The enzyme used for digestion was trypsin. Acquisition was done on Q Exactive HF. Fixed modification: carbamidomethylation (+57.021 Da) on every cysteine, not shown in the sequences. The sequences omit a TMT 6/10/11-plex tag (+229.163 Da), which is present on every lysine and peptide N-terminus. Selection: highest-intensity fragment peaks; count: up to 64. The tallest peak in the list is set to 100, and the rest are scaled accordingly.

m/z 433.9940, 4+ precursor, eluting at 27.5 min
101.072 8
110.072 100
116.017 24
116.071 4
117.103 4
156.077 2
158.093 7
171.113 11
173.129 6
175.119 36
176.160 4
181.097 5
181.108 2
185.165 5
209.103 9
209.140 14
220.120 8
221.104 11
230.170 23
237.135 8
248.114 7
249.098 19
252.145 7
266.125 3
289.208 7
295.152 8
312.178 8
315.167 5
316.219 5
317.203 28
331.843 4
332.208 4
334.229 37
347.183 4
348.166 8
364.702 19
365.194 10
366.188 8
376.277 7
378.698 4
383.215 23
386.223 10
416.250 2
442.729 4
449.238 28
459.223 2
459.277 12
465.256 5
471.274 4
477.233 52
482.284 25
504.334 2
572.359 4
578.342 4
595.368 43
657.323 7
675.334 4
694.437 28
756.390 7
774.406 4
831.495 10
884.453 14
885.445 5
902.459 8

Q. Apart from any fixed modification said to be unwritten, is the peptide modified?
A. Nope.

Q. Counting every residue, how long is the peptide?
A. Its length is 13 residues.

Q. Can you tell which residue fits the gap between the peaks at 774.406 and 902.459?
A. Here the gap is 128.053, a match for glutamine (Q) with its residue mass of 128.059.

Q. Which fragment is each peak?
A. {"101.072": "imm(Q)", "110.072": "imm(H)", "158.093": "y1-NH3", "171.113": "internal VA", "175.119": "y1", "181.108": "internal AH-CO", "209.103": "internal AH", "209.140": "internal HV-CO", "230.170": "cleaved tag", "237.135": "internal HV", "266.125": "internal QH", "289.208": "a1", "295.152": "y2-NH3", "312.178": "y2", "317.203": "b1", "365.194": "internal VQH", "366.188": "y3-NH3", "383.215": "y3", "416.250": "y7++", "449.238": "a2", "459.223": "b2-H2O", "465.256": "y4-NH3", "477.233": "b2", "482.284": "y4", "578.342": "y5-NH3", "595.368": "y5", "657.323": "b4-H2O", "675.334": "b4", "694.437": "y6", "756.390": "b5-H2O", "774.406": "b5", "831.495": "y7", "884.453": "b6-H2O", "902.459": "b6"}

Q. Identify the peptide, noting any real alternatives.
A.
  SCPTVQHVLVAHR: very strong, 99%

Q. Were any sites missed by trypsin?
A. No, none.